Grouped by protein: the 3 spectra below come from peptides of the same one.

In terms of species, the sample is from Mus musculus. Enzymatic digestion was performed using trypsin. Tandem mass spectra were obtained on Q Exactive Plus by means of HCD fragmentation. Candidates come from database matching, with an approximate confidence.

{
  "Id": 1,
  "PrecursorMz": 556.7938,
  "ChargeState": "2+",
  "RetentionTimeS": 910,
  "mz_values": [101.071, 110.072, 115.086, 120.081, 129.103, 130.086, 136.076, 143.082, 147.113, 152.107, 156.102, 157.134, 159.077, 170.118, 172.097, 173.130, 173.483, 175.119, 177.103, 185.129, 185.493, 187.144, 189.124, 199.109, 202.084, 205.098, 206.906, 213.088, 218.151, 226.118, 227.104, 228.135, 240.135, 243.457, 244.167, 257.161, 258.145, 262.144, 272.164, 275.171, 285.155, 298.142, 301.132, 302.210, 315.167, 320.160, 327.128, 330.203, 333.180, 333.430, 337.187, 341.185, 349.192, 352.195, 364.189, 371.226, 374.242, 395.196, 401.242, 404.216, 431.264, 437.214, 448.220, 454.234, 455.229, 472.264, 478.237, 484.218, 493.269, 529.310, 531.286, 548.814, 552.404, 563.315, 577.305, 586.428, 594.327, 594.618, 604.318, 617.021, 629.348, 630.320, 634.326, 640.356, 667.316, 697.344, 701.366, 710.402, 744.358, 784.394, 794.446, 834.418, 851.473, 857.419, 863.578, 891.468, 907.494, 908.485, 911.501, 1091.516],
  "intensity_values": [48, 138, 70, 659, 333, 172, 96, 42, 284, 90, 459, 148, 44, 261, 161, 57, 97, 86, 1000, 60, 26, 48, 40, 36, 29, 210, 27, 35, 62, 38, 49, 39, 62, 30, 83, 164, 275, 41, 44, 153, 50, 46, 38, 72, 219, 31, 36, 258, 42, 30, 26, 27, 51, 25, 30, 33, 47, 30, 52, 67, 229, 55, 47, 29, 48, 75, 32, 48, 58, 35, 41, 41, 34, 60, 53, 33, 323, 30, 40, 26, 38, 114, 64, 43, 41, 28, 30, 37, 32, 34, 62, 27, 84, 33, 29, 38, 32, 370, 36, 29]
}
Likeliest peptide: GFGGK[Lactyl]YGVQK (highly likely, 90%)
Ions assigned: imm(Q) 101.071, imm(F) 120.081, y1-H2O 129.103, y1-NH3 130.086, imm(Y) 136.076, y1 147.113, a2 177.103, b2 205.098, internal VQ 228.135, y2-H2O 257.161, y2-NH3 258.145, y2 275.171, internal GVQ 285.155, b4-H2O 301.132, internal GGK[Lactyl] 315.167, internal YGV 320.160, internal K[Lactyl]Y 364.189, y3 374.242, y4 431.264, internal YGVQ 448.220, y5-NH3 577.305, y5 594.327, y6 794.446, y7 851.473, y8-NH3 891.468, y8 908.485

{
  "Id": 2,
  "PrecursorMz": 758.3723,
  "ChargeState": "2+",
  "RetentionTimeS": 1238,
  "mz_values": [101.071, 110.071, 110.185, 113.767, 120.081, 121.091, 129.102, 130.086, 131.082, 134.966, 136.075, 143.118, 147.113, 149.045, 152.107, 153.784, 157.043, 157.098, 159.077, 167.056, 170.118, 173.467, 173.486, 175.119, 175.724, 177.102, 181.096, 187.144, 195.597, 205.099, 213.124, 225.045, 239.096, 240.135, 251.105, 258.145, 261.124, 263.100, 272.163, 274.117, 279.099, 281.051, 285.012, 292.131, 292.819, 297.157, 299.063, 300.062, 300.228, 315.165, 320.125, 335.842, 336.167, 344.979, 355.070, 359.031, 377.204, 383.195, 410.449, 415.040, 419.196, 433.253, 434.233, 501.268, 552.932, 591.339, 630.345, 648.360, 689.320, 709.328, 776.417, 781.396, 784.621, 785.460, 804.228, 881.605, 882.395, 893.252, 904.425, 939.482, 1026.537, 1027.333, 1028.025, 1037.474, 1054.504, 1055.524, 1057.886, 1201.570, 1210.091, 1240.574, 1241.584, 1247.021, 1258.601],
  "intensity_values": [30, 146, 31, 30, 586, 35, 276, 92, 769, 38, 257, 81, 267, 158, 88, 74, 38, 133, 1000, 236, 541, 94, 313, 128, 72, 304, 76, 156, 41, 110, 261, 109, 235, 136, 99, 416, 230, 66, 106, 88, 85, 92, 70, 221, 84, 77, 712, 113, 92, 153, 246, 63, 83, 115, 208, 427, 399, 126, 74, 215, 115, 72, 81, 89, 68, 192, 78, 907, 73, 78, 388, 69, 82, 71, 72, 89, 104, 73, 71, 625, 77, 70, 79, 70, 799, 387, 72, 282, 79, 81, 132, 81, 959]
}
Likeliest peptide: SAVGFDYQGK[hydroxyisobutyryl]TEK (highly likely, 90%)
Ions assigned: imm(Q) 101.071, imm(F) 120.081, y1-H2O 129.102, y1-NH3 130.086, a2 131.082, imm(Y) 136.075, y1 147.113, internal VG 157.098, b2 159.077, internal GF-CO 177.102, internal GF 205.099, b3-H2O 240.135, internal DY-CO 251.105, b3 258.145, internal GK[hydroxyisobutyryl] 272.163, internal DY 279.099, internal YQ 292.131, b4-H2O 297.157, b4 315.165, internal GFD 320.125, y3 377.204, internal VGFD 419.196, internal QGK[hydroxyisobutyryl]T 501.268, y4 591.339, y5-H2O 630.345, y5 648.360, y6 776.417, y7 939.482, y8-NH3 1037.474, y8 1054.504, y9 1201.570, b11 1240.574, y10-NH3 1241.584, y10 1258.601

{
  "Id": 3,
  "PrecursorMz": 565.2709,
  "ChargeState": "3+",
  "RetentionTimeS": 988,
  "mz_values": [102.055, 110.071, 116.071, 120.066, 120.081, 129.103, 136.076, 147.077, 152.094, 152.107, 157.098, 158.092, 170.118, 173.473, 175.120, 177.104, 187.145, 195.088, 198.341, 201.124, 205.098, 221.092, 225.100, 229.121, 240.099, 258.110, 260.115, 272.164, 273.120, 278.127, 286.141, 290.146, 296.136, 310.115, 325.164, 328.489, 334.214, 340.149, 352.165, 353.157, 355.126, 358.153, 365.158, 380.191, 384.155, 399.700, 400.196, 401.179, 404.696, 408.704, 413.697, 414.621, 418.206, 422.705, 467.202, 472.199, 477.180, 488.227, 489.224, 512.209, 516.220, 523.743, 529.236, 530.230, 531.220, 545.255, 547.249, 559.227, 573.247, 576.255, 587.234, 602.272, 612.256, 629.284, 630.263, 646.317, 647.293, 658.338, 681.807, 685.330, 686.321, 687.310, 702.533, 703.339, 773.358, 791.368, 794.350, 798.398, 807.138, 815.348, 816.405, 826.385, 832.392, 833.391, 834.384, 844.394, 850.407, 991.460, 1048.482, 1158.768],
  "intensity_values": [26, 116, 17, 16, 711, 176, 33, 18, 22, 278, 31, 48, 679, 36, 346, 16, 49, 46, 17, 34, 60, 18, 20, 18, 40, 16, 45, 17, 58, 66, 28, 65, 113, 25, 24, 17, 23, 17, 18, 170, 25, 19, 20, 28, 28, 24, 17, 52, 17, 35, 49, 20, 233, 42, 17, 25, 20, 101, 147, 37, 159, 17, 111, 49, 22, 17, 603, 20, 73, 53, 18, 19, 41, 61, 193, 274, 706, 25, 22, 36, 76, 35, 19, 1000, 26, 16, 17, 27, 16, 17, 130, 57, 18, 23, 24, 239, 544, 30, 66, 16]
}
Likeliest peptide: ASHGYGGK[hydroxyisobutyryl]FGVEQDR (highly likely, 90%)
Ions assigned: imm(E) 102.055, imm(H) 110.071, imm(F) 120.081, internal GV-CO 129.103, imm(Y) 136.076, internal GV 157.098, y1-NH3 158.092, y1 175.120, internal FG-CO 177.104, internal HG 195.088, internal VE-CO 201.124, internal FG 205.098, internal GY 221.092, internal SH 225.100, internal VE 229.121, internal EQ-H2O 240.099, internal EQ 258.110, y2-NH3 273.120, b3-H2O 278.127, internal GVE 286.141, y2 290.146, b3 296.136, a4 325.164, b4 353.157, internal HGY 358.153, y3-H2O 400.196, y3-NH3 401.179, b8-H2O²⁺ 413.697, y3 418.206, b8²⁺ 422.705, a5 488.227, b5 516.220, y4-H2O 529.236, y4 547.249, b6 573.247, a7 602.272, b7-H2O 612.256, y5-NH3 629.284, b7 630.263, y5 646.317, y6-H2O 685.330, y6-NH3 686.321, y6 703.339, a8 816.405, b8-H2O 826.385, y7-H2O 832.392, y7-NH3 833.391, b8 844.394, y7 850.407, b9 991.460, b10 1048.482

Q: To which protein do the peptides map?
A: Src substrate cortactin (Cttn, Q60598).

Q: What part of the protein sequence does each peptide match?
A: ASHGYGGKFGVEQDR (80-94), SAVGFDYQGKTEK (172-184), GFGGKYGVQK (305-314).

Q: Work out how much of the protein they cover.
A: Coverage = 38/546 residues = 7%.